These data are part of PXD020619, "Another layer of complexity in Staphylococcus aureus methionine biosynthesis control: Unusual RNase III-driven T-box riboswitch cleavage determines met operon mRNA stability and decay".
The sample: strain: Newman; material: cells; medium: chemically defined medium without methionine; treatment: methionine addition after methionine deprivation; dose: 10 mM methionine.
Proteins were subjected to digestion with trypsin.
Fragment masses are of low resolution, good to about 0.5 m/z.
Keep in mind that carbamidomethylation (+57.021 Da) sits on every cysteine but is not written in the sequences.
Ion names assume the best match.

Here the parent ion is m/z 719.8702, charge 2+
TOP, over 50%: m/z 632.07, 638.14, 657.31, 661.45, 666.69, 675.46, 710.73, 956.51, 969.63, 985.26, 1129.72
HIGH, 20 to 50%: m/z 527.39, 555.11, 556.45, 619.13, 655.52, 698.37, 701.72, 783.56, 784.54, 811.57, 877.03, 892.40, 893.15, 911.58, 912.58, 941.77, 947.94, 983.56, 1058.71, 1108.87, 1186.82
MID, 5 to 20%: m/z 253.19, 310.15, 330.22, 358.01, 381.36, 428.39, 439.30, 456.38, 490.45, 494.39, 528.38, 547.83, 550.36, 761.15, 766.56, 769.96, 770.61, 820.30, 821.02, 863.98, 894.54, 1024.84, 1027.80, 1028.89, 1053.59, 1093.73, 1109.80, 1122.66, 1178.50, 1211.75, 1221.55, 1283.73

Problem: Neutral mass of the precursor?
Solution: Neutral mass = 2 × (m/z − 1.00728) = 1437.726 Da.

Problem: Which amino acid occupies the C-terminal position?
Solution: Alanine, A.

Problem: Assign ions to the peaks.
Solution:
253.19: y2 +YA
310.15: y3 +G
381.36: y4 +A
528.38: y5 +F
784.54: y7 +QQ
912.58: y8 +Q
983.56: y9 +A
1211.75: y11 +DL
456.38: b4
527.39: b5 +A
655.52: b6 +Q
783.56: b7 +Q
911.58: b8 +Q
1058.71: b9 +F
1129.72: b10 +A
1186.82: b11 +G
675.46: b12²⁺ +Y
439.30: b4-NH3
766.56: b7-NH3
428.39: a4
894.54: b8-NH3 or y8-H2O
710.73: p-H2O²⁺

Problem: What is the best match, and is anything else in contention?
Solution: VKDLAQQQFAGYA
Confidence in the match: almost certain
Could also be: none close